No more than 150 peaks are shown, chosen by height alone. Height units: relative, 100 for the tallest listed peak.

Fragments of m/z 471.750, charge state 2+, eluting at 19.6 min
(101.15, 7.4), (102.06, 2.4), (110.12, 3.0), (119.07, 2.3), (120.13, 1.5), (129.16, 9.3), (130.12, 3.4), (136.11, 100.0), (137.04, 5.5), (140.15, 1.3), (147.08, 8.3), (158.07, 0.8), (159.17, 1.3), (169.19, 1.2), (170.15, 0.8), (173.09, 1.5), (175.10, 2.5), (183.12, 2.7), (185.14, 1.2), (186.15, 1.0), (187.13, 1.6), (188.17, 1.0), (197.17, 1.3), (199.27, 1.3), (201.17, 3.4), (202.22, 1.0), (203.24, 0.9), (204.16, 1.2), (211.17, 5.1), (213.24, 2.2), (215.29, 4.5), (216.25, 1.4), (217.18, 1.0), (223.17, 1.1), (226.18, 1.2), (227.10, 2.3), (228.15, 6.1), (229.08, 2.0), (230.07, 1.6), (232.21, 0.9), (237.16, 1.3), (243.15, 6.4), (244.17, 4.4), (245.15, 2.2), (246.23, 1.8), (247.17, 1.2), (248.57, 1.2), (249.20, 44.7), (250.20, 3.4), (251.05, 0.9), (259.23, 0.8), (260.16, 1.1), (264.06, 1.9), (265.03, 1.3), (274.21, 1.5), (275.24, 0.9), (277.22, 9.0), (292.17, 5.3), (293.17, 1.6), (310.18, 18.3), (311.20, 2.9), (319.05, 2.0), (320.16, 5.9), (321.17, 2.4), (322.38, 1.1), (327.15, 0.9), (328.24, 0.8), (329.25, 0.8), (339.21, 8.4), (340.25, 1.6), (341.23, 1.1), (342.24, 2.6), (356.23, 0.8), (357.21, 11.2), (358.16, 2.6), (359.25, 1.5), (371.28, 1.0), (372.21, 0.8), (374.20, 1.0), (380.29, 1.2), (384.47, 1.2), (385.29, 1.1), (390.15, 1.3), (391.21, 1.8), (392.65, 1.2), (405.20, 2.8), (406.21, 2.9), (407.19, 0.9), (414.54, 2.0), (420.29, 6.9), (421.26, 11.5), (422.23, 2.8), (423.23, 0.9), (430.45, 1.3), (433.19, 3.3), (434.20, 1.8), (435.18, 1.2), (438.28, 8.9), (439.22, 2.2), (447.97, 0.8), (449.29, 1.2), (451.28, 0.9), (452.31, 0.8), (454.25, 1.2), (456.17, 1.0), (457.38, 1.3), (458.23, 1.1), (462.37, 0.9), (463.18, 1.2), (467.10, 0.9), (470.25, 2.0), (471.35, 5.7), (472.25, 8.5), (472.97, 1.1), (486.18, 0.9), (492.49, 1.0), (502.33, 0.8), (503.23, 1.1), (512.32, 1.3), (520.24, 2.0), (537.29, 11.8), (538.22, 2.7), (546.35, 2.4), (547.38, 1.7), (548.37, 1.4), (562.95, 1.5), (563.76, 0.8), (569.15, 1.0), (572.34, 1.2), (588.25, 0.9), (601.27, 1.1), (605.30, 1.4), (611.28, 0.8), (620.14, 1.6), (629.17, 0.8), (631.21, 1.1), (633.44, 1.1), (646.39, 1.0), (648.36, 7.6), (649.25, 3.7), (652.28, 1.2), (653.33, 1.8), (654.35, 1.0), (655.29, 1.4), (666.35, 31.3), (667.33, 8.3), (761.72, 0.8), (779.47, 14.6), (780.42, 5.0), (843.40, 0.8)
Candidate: YLEVQYK, 90%
Calculated mass: 941.4858 Da; Bond coverage: 6 of 6; Residues the ladder does not order: none
Identified fragments: 147.08: y(1) +K | 310.18: y(2) +Y | 438.28: y(3) +Q | 537.29: y(4) +V | 666.35: y(5) +E | 779.47: y(6) +L | 277.22: b(2) +YL | 406.21: b(3) +E | 129.16: y(1)-H2O | 292.17: y(2)-H2O | 420.29: y(3)-H2O | 421.26: y(3)-NH3 | 520.24: y(4)-NH3 | 648.36: y(5)-H2O | 249.20: a(2) | 407.19: b(3)+i | 422.23: y(3)-NH3+i | 439.22: y(3)+i | 538.22: y(4)+i | 667.33: y(5)+i | 780.42: y(6)+i

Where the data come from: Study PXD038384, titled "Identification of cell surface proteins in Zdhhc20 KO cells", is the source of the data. The origin of the sample is Mus musculus. Sample conditions: material: pancreatic cancer cells; genotype: wild type (parental); extract: cell surface biotinylation enrichment. enzyme=trypsin. Instrument: Orbitrap Fusion Lumos; fragmentation: HCD. Expect fragment mass errors of up to 0.5 m/z.